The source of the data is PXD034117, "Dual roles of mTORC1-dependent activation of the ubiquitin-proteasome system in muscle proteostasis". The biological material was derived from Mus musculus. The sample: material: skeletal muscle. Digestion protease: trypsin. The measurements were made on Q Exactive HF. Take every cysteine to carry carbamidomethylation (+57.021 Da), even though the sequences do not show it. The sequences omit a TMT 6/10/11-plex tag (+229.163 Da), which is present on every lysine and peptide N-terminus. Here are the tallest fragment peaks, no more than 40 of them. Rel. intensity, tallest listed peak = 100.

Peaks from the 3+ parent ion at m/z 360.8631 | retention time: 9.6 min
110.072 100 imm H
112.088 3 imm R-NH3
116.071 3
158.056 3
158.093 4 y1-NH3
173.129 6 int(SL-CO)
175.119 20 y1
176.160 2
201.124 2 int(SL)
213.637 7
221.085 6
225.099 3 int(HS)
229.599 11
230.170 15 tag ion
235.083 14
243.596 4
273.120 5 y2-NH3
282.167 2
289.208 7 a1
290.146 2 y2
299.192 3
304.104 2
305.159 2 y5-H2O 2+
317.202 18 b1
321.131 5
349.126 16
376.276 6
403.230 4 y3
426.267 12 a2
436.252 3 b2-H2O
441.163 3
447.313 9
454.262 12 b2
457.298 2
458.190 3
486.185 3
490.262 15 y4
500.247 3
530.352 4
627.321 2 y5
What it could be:
1) SHHSLDR, secure
Backbone bonds with an ion: 6 of 6 | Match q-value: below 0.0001 | From protein: Fatty acid synthase (Fasn, P19096) | Neutral mass: 1079.567 Da | Stretches of unproven order: none